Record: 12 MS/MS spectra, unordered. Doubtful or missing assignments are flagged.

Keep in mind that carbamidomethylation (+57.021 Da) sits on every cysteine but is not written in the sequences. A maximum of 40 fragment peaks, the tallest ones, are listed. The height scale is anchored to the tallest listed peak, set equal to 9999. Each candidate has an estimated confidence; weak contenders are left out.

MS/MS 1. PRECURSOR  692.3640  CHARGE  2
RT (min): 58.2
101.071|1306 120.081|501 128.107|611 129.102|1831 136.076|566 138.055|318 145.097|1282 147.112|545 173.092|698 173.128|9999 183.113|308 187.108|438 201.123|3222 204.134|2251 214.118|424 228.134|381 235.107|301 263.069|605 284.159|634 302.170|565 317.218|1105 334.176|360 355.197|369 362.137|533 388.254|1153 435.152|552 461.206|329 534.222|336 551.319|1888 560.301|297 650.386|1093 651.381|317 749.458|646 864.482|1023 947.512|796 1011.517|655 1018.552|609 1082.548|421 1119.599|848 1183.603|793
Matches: unassigned

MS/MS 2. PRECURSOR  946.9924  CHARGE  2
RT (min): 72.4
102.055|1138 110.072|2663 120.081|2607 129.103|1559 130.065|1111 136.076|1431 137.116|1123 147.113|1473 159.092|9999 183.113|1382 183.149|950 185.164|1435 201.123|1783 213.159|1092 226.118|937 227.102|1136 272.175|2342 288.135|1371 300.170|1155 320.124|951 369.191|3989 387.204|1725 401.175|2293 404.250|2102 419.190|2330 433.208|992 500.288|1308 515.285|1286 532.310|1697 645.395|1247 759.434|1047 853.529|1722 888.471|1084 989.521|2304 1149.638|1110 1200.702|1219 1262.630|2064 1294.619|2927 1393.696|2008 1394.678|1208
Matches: {"VTWLVSW(+31.99)TENIQGSIK": "85%"}
Labelled peaks:
102.055,imm(E)
129.103,y1-18
147.113,y1
159.092,imm(W)
183.113,b2-18
185.164,int(LV-28)
201.123,b2
213.159,int(LV)
272.175,int(WL-28)
288.135,int(TW)
300.170,int(WL)
320.124,int(W(+31.99)T)
369.191,b3-18
387.204,b3
404.250,y4
500.288,b4
515.285,y5-17
532.310,y5
645.395,y6
759.434,y7
888.471,y8
989.521,y9
1294.619,y11
1393.696,y12

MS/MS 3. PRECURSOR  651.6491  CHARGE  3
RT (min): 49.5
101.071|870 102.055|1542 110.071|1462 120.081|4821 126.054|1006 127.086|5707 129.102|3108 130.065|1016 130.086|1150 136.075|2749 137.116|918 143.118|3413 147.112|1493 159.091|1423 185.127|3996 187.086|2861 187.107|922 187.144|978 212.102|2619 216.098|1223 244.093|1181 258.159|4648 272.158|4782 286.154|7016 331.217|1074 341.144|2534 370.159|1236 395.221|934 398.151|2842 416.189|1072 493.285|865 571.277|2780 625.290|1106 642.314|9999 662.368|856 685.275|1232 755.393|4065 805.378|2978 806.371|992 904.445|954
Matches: {"VWLDPNETNEIANANSR(+10.01)": "90%"}
Labelled peaks:
102.055,imm(E)
159.091,imm(W)
185.127,y1
212.102,int(PN)
216.098,int(TN)
244.093,int(NE)
258.159,a2
272.158,y2
286.154,b2
341.144,int(PNE)
571.277,y5
625.290,y6-17
642.314,y6
685.275,int(PNETNE)
755.393,y7

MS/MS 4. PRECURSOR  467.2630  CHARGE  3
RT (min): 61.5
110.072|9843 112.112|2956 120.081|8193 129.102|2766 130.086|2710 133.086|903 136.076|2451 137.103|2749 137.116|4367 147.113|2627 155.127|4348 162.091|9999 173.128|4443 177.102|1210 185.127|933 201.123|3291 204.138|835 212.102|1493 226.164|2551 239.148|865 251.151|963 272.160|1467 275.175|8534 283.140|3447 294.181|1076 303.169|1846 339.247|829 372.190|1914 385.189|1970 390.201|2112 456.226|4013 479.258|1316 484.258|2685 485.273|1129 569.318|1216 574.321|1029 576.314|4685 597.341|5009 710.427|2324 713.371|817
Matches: {"(+26.02)-LYSLALHPNAFK": "90%"}
Labelled peaks:
110.072,imm(H)
112.112,a1
120.081,imm(F)
129.102,y1-18
130.086,y1-17
136.076,imm(Y)
147.113,y1
173.128,int(SL-28)
185.127,int(LA)
201.123,int(SL)
212.102,int(PN)
251.151,int(LH)
272.160,int(SLA)
275.175,a2
283.140,int(PNA)
294.181,y2
303.169,b2
372.190,b3-18
390.201,b3
479.258,y4
485.273,b4-18
574.321,b5
576.314,y5
713.371,y6

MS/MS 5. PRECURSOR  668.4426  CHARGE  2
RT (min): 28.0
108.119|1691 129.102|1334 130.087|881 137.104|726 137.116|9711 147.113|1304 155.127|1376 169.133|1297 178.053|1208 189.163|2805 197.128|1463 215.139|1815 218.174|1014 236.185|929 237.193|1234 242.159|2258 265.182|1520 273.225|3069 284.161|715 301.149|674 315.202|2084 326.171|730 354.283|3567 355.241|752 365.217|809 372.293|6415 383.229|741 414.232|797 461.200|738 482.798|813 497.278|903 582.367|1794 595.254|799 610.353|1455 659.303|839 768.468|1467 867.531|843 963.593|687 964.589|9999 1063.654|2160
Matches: {"K(+8.01)K(+8.01)VPVSVNLLSK(+8.01)": "99%"}
Labelled peaks:
137.116,y1-18
155.127,y1
169.133,int(VP-28)
197.128,int(VP)
236.185,int(K(+8.01)V)
242.159,y2
273.225,b2
284.161,int(PVS)
301.149,int(SVN)
354.283,b3-18
355.241,y3
372.293,b3
383.229,int(VPVS)
414.232,int(SVNL)
482.798,y9(2+)
582.367,y5
610.353,int(PVSVNL)
768.468,y7
867.531,y8
964.589,y9
1063.654,y10

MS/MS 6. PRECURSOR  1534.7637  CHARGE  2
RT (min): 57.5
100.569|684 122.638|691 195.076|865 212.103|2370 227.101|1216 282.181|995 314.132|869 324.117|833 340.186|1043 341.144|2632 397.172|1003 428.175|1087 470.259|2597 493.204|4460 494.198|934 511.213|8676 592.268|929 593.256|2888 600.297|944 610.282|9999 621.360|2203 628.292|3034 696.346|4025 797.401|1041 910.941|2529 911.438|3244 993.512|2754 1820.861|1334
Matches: {"NPESTVPIAPELPPSTSTEQPVTPEPTSR(+10.01)": "90%"}
Labelled peaks:
195.076,b2-17
212.103,b2
227.101,int(PE)
282.181,int(PIA)
314.132,int(PES)
324.117,b3-17
340.186,int(PEL)
341.144,b3
428.175,b4
470.259,y4
511.213,b5-18
600.297,a6
610.282,b6-18
621.360,int(PIAPEL)
628.292,b6
696.346,y6
797.401,y7
910.941,y17(2+)
911.438,y17(2+) iso1
993.512,y9
1820.861,y17

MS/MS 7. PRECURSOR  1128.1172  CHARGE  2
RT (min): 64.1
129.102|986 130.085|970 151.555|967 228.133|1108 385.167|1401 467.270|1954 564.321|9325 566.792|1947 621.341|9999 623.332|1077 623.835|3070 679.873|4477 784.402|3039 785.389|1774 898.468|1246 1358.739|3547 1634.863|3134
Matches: {"FINEDR(+10.01)LPHLLLYGPPGTGK(+8.01)": "90%"}
Labelled peaks:
228.133,int(IN)
467.270,y5
564.321,y6
621.341,y7
623.332,b10(2+)
679.873,b11(2+)
784.402,y8
898.468,b7
1358.739,b11

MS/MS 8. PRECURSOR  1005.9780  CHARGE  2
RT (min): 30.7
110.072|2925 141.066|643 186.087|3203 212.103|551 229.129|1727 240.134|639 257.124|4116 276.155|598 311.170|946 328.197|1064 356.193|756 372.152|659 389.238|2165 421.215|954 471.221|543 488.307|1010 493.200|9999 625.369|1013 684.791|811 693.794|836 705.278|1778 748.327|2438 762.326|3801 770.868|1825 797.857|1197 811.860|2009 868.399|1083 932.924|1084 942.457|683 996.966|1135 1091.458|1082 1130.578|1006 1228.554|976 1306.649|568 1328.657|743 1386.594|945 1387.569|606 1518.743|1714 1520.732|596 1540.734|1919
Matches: {"GGAAVDPDSGLEHSAHVLEK plus a sodium ion in place of a proton (+21.982 Da), site not determined": "90%"}
Labelled peaks:
110.072,imm(H)
186.087,b3
229.129,a4
257.124,b4
276.155,y2
328.197,a5
356.193,b5
389.238,y3
488.307,y4
493.200,b6
625.369,y5
684.791,b15-18(2+)
693.794,b15(2+)
705.278,b8
762.326,b16(2+)
811.860,b17(2+)
868.399,b18(2+)
932.924,b19(2+)
996.966,prec-18(2+)
1091.458,b12
1386.594,b15
1518.743,y14

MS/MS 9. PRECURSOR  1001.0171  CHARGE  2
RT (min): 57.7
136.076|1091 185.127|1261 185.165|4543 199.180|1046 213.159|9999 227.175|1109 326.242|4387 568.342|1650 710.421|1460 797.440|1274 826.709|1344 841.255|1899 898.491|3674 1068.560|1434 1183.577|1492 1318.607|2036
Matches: {"IVILDEADSM(+15.99)TSAAQAALR(+10.01)": "90%"}
Labelled peaks:
185.127,y1
185.165,a2
199.180,int(IL-28)
213.159,b2
227.175,int(IL)
326.242,b3
568.342,y5
710.421,y7
797.440,y8
898.491,y9
1068.560,y11-64
1318.607,y13

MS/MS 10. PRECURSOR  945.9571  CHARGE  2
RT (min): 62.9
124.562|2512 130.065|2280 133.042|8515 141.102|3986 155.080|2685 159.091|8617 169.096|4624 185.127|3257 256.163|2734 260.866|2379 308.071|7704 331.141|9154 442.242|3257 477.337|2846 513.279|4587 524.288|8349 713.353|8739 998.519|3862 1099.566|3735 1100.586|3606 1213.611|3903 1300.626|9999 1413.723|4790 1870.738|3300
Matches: {"AVCM(+15.99)LSNTTAIAEAWAR(+10.01)": "99%"}
Labelled peaks:
133.042,imm(C(cam))
159.091,imm(W)
185.127,y1
256.163,y2
308.071,int(CM(+15.99))
331.141,b3
442.242,y3
513.279,y4
713.353,y6
998.519,y9
1099.566,y10
1213.611,y11
1413.723,y13

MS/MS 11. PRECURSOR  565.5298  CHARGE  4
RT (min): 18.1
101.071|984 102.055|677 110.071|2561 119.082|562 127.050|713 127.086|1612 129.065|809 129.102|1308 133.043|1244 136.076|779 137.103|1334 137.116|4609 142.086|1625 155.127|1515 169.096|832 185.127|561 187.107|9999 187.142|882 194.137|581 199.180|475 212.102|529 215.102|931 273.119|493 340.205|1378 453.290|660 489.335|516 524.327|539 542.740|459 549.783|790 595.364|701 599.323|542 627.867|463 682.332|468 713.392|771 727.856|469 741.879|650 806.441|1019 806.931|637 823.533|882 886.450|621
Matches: {"DVGDTCSVGK(+8.01)K(+8.01)DEEQAALGQK(+8.01)": "90%"}
Labelled peaks:
101.071,imm(Q)
102.055,imm(E)
133.043,imm(C(cam))
137.116,y1-18
155.127,y1
187.107,a2
215.102,b2
340.205,y3
453.290,y4
524.327,y5
595.364,y6
682.332,y19(3+)
713.392,y13(2+)
806.441,y15(2+)
886.450,y16(2+)

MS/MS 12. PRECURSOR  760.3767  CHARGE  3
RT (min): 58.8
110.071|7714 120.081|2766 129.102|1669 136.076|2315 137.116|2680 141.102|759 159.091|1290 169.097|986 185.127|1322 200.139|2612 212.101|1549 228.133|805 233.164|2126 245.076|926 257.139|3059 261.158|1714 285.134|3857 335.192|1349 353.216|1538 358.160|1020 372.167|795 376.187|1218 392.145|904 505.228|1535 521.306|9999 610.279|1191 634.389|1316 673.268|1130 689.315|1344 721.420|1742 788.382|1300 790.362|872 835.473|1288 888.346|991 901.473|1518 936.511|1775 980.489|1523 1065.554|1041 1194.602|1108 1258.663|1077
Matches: {"HFSWDK(+8.01)YLEETNSLPAPAR(+10.01)": "99%"}
Labelled peaks:
110.071,imm(H)
120.081,imm(F)
136.076,imm(Y)
141.102,int(PA-28)
159.091,imm(W)
169.097,int(PA)
185.127,y1
257.139,a2
261.158,y5(2+)
285.134,b2
353.216,y3
372.167,b3
521.306,y5
634.389,y6
673.268,b5
721.420,y7
936.511,y9
1065.554,y10
1194.602,y11

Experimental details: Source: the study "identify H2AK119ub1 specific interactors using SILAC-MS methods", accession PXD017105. The sample originates from Homo sapiens. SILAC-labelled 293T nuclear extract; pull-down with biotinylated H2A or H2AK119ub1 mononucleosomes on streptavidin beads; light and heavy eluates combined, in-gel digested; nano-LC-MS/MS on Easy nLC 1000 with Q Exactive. The protease here was trypsin. Instrument: Q Exactive; fragmentation: HCD.